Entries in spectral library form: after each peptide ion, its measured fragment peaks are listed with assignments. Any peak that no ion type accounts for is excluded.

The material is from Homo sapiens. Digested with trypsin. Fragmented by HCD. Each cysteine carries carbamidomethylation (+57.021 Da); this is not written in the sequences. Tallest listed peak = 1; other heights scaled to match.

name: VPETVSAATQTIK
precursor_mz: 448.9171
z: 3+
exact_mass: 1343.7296
Mz: [129.103,130.086,147.113,169.133,197.128,240.135,258.145,310.140,328.151,361.246,409.209,427.219,489.304,508.279,514.252,526.290,590.352,595.309,643.379,661.390,666.348,684.356,714.410,732.425]
y: [0.49,0.42,0.53,0.13,0.19,0.22,0.65,0.38,0.29,0.20,0.31,0.42,0.20,0.17,0.12,0.22,1.00,0.45,0.37,0.68,0.12,0.20,0.25,0.19]
annotation: ["y1-18","y1-17","y1","a2","b2","VSA-18 internal","VSA internal","PET-18 internal","PET internal","y3","b4-18","b4","y4","b5-18","PETVS internal","b5","y5","b6-18","y6-18","y6","b7-18","b7","y7-18","y7"]
How sure: secure, 99%

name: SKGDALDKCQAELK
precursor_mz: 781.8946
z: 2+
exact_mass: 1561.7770
Mz: [129.102,130.086,147.113,198.124,216.134,242.185,244.092,260.197,388.182,459.223,460.277,572.306,588.319,645.828,652.304,674.333,687.335,708.848,730.359,748.367,772.886,815.432,876.459,991.479,1104.564,1175.599,1290.625,1303.584,1347.652]
y: [1.00,0.07,0.24,0.06,0.22,0.05,0.05,0.38,0.18,0.05,0.07,0.16,0.07,0.05,0.07,0.31,0.22,0.05,0.05,0.28,0.31,0.05,0.25,0.30,0.18,0.28,0.04,0.20,0.24]
annotation: ["y1-18","y1-17","y1","b2-18","b2","y2-18","GDA internal","y2","b4","b5","y4","b6","y10^2+","y11^2+","b12^2+","y12^2+","b7","b13^2+","y6-18","y6","parent-18^2+","b8","y7","y8","y9","y10","y11","b12","y12"]
How sure: secure, 99%

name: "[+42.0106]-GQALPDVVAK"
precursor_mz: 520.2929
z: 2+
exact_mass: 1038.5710
Mz: [100.040,101.071,129.102,130.086,147.113,200.103,218.150,228.098,282.109,299.134,312.155,317.217,411.224,416.286,482.260,628.366,741.448,812.483]
y: [0.22,0.25,0.18,0.06,0.20,0.12,0.16,1.00,0.07,0.53,0.39,0.11,0.13,0.07,0.06,0.35,0.10,0.07]
annotation: ["b1","imm Q","y1-18","y1-17","y1","a2","y2","b2","b3-17","b3","PDV internal","y3","PDVV internal","y4","PDVVA internal","y6","y7","y8"]
How sure: secure, 99%

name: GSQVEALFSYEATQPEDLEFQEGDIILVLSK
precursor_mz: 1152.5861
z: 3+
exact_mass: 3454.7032
Mz: [120.082,147.114,199.109,201.089,227.103,229.120,234.147,273.121,276.136,293.116,342.132,347.232,364.154,372.190,446.302,455.217,456.213,501.236,554.263,559.384,572.269,584.258,667.346,672.475,685.357,814.419,832.418,919.462,957.613,973.015,1028.041,1037.063,1086.647,1197.681,1211.566,1214.715,1282.609,1361.784,1490.836,1945.024]
y: [0.06,0.10,0.06,0.06,0.22,0.06,0.57,0.12,0.06,0.07,0.66,1.00,0.06,0.09,0.59,0.19,0.07,0.08,0.07,0.60,0.28,0.46,0.10,0.28,0.47,0.12,0.38,0.11,0.76,0.64,0.08,0.07,0.60,0.24,0.09,0.27,0.10,0.50,0.19,0.10]
annotation: ["imm F","y1","PE-28 internal","EA internal","PE internal","VE internal","y2","b3","FQ internal","YE internal","PED internal","y3","YEA internal","b4","y4","PEDL internal","TQPE internal","b5","b6-18","y5","b6","PEDLE internal","b7-18","y6","b7","b8-18","b8","b9","y9","y17^2+","y18-18^2+","y18^2+","y10","y11-17","b11","y11","b12","y12","y13","y17"]
How sure: secure, 99%

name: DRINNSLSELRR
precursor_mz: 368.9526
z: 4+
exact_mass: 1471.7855
Mz: [112.088,173.129,175.119,189.087,201.124,217.082,222.656,255.109,272.136,287.177,307.155,322.182,330.694,341.667,357.225,378.230,378.726,385.220,387.236,421.745,427.278,430.752,444.305,471.267,478.769,479.262,487.773,498.281,499.263,536.283,556.321,585.312,596.282,613.306,643.353,660.379,682.326,683.312,700.334]
y: [0.03,0.08,0.11,0.02,0.04,0.03,0.22,0.17,0.19,0.05,0.02,0.03,1.00,0.03,0.04,0.03,0.02,0.11,0.56,0.03,0.07,0.30,0.02,0.03,0.03,0.10,0.10,0.02,0.25,0.04,0.04,0.03,0.07,0.19,0.09,0.03,0.02,0.04,0.03]
annotation: ["imm R-17","SL-28 internal","y1","SE-28 internal","SL internal","SE internal","y3^2+","b2-17","b2","y4^2+","b5^2+","y5-17^2+","y5^2+","b6-18^2+","a3","y6-18^2+","y6-17^2+","b3","y6^2+","y7-18^2+","y3-17","y7^2+","y3","a4","y8-18^2+","y8-17^2+","y8^2+","RINN internal","b4","y9-17^2+","y4-17","a5","b5-17","b5","y5-17","y5","b6-18","b6-17","b6"]
How sure: secure, 99%